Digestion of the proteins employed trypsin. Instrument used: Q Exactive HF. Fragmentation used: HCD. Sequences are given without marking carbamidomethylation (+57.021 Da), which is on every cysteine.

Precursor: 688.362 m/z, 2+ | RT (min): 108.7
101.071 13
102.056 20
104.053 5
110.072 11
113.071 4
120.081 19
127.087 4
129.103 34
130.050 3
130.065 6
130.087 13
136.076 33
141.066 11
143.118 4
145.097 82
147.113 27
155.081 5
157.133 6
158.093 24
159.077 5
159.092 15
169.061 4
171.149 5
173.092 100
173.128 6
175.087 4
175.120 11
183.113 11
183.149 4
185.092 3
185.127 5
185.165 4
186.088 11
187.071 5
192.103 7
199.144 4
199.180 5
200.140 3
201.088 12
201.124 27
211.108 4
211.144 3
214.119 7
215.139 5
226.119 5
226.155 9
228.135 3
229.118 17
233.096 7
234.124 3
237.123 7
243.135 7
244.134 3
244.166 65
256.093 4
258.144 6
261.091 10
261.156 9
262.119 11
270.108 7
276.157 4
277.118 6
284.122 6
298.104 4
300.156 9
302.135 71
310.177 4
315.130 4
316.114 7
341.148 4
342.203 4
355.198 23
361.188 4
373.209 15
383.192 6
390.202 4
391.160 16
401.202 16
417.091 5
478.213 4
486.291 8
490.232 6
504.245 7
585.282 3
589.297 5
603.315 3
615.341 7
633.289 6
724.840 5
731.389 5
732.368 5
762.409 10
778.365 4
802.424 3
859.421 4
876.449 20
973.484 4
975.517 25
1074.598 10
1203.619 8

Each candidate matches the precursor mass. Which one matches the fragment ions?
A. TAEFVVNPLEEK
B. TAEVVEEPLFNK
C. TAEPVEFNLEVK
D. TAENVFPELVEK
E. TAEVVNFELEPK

E
Matched fragment ions of the b and y series: 7 for A, 9 for B, 5 for C, 6 for D and 12 for E.

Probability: 99%
Assignments: b2 at 173.092, a2 at 145.097, b3 at 302.135, y2 at 244.166, y1-H2O at 129.103, int(EV-CO) at 201.124, y1 at 147.113, y8 at 975.517, y3-H2O at 355.198, Imm-E at 102.056, y7 at 876.449, Imm-F at 120.081, int(EV) at 229.118, int(NFE) at 391.160, b4 at 401.202, y3 at 373.209, y1-NH3 at 130.087, int(AE) at 201.088, int(NF) at 262.119, y6 at 762.409, y2-H2O at 226.155, int(AEV) at 300.156, y4 at 486.291, y10 at 1203.619, int(EL) at 243.135, y5 at 615.341, int(NFEL) at 504.245, int(VN) at 214.119, b4-H2O at 383.192, int(FE) at 277.118, b3-H2O at 284.122, int(VNFE) at 490.232, b2-H2O at 155.081, int(VV-CO) at 171.149, int(EL-CO) at 215.139, int(FEL) at 390.202, int(VV) at 199.144, int(VNF) at 361.188, y7-NH3 at 859.421, int(EV-H2O) at 211.108, int(NF-CO) at 234.124